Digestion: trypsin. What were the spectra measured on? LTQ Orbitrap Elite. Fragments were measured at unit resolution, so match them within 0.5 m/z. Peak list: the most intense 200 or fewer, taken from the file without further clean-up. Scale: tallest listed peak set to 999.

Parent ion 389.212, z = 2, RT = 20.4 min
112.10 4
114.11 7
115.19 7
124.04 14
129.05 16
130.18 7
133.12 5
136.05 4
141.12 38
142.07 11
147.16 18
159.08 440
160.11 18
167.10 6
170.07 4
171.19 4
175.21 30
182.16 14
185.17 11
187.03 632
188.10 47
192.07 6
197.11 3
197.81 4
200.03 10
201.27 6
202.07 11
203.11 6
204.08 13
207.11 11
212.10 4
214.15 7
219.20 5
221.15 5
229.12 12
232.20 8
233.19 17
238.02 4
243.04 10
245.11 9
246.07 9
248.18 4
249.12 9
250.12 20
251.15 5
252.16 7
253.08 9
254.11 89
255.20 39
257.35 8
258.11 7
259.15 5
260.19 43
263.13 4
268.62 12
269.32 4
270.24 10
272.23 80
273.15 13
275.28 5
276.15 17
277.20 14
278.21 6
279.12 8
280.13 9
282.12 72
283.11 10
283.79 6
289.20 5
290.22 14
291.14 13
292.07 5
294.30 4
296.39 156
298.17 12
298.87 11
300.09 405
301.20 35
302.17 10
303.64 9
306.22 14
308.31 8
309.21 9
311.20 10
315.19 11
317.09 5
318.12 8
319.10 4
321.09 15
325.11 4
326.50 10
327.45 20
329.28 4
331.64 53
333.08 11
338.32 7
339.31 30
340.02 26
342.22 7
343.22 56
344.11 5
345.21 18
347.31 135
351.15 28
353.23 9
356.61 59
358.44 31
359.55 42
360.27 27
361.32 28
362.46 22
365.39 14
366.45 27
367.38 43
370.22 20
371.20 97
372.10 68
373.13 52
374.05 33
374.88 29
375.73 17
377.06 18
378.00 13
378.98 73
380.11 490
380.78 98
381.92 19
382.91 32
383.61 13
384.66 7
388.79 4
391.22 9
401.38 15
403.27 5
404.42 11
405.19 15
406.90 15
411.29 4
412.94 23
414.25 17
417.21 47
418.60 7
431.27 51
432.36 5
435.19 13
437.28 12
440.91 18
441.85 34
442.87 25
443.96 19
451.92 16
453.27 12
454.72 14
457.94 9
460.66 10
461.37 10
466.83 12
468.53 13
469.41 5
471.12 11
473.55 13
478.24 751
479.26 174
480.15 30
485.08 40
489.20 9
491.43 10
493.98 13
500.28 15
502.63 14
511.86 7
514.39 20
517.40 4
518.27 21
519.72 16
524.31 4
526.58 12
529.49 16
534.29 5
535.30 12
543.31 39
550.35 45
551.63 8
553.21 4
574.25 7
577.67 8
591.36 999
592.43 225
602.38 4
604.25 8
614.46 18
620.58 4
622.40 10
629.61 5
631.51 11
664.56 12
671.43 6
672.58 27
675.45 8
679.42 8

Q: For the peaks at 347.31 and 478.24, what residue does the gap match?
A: Difference 130.93, in line with methionine (M) (residue mass 131.04).

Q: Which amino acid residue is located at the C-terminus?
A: The residue is lysine (K).

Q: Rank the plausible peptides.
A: DAIMSLK
Match probability: 99%
Alternative assignments: none in contention

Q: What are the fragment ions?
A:
260.19: y2
347.31: y3
478.24: y4
591.36: y5
296.39: y5++
187.03: b2
300.09: b3
431.27: b4
518.27: b5
282.12: b3-H2O
159.08: a2
272.23: a3
380.11: prec-H2O++
432.36: b4 M+1
479.26: y4 M+1
592.43: y5 M+1

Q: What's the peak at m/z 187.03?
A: At m/z 187.03: b2, corresponding to the first 2 residues (DA), charge 1+.

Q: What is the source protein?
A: Mitochondrial carrier protein, putative (Tb10.389.0690, Q388W2), residues 91 to 97.